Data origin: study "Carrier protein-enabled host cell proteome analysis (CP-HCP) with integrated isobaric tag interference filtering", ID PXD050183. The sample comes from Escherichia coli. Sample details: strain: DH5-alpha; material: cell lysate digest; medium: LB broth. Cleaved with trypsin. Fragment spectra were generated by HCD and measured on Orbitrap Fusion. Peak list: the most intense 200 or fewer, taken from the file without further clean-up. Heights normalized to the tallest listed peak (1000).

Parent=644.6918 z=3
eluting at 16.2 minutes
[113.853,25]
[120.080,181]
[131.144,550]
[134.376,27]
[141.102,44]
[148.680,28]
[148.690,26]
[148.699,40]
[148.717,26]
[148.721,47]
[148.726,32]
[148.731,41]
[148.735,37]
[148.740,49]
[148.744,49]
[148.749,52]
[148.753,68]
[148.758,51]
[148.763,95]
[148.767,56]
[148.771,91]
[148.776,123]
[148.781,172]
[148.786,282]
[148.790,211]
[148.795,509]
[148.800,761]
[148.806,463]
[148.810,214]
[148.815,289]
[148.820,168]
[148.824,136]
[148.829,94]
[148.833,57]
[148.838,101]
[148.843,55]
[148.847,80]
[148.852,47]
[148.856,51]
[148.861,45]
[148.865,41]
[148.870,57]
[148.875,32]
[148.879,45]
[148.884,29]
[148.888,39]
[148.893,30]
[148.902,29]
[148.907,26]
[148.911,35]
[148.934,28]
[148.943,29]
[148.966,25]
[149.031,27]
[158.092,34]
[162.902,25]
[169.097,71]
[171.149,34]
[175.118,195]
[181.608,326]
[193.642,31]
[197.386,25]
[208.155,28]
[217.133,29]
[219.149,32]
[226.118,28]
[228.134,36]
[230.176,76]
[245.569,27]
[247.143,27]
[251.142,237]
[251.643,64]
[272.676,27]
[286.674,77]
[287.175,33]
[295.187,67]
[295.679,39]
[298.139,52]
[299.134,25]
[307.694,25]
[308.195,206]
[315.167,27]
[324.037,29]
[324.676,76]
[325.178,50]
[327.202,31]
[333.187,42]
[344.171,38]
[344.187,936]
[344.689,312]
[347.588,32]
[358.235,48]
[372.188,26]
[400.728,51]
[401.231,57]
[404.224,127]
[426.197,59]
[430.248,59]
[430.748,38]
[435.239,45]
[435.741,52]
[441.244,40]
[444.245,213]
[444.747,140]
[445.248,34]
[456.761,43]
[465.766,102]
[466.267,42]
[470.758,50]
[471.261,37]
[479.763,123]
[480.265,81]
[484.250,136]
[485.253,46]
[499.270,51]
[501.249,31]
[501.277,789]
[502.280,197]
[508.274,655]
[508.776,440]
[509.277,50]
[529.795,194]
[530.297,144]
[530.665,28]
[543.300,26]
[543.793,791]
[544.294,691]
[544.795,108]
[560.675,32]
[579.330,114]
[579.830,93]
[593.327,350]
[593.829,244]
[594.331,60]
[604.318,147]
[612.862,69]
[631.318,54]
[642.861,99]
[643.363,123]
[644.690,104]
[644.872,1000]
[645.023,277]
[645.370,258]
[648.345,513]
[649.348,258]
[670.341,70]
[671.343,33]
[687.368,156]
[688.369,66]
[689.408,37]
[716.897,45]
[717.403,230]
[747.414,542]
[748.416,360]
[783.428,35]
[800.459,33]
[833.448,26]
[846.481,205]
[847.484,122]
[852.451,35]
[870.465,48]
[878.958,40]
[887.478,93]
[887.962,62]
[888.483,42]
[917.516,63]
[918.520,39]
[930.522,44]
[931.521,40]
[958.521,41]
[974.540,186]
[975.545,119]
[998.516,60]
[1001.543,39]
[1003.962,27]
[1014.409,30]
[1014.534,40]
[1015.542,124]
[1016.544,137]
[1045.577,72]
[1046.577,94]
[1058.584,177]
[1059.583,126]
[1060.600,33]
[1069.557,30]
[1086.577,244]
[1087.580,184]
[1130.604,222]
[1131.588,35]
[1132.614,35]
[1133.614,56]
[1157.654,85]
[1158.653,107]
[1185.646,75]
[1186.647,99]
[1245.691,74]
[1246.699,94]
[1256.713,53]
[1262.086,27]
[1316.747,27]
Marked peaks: y1 (175.118) | y3 (333.187) | y4 (404.224) | y5 (501.277) | y5++ (251.142) | y6 (648.345) | y6++ (324.676) | y7 (747.414) | y8 (846.481) | y9 (917.516) | y10 (974.540) | y11 (1045.577) | y12 (1132.614) | y13 (1245.691) | b1++ (193.642) | b3++ (286.674) | b4 (687.368) | b4++ (344.187) | b5 (800.459) | b5++ (400.728) | b6 (887.478) | b6++ (444.245) | b7 (958.521) | b7++ (479.763) | b8 (1015.542) | b8++ (508.274) | b9 (1086.577) | b9++ (543.793) | b10 (1185.646) | b10++ (593.327) | b11++ (642.861) | y1-NH3 (158.092) | y5-NH3 (484.250) | y6-NH3 (631.318) | b4-NH3 (670.341) | b5-NH3 (783.428) | b6-NH3 (870.465) | b6-H2O++ (435.239) | b7-H2O++ (470.758) | b8-NH3 (998.516) | b8-H2O++ (499.270) | b9-NH3 (1069.557) | a7 (930.522) | a9 (1058.584) | a10 (1157.654) | p+++ (644.690) | internal-PA-CO (141.102) | internal-PA (169.097) | internal-VF-CO (219.149) | internal-PAG (226.118) | internal-GAV (228.134) | internal-VF (247.143) | internal-GAVV (327.202) | imm(F) (120.080) | reporter ion (131.144) | y5++ M+1 (251.643) | b3++ M+1 (287.175) | y6++ M+1 (325.178) | b4++ M+1 (344.689) | b6++ M+1 (444.747) | b6++ M+2 (445.248) | b7-H2O++ M+1 (471.261) | b7++ M+1 (480.265) | y5-NH3 M+1 (485.253) | y5 M+1 (502.280) | b8++ M+1 (508.776) | b8++ M+2 (509.277) | b9++ M+1 (544.294) | b9++ M+2 (544.795) | b10++ M+1 (593.829) | b10++ M+2 (594.331) | b11++ M+1 (643.363) | y6 M+1 (649.348) | b4-NH3 M+1 (671.343) | b4 M+1 (688.369) | y7 M+1 (748.416) | y8 M+1 (847.484) | b6 M+1 (888.483) | y9 M+1 (918.520) | a7 M+1 (931.521) | y10 M+1 (975.545) | b8 M+1 (1016.544) | y11 M+1 (1046.577) | a9 M+1 (1059.583) | b9 M+1 (1087.580) | a10 M+1 (1158.653) | b10 M+1 (1186.647) | y13 M+1 (1246.699)
Putative peptide: (+229.16)-RGEDISAGAVVFPAGTR
Conf.: 99%
Elemental formula: C81[13C]4H139N24[15N]O26
Monoisotopic mass: 1931.0428 Da
Mass error: +5.6 ppm
Explained intensity: 57%
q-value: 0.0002
Protein match: Molybdopterin molybdenumtransferase (moeA, P12281)
Residues: 139-155
Observed mass: 1931.054 Da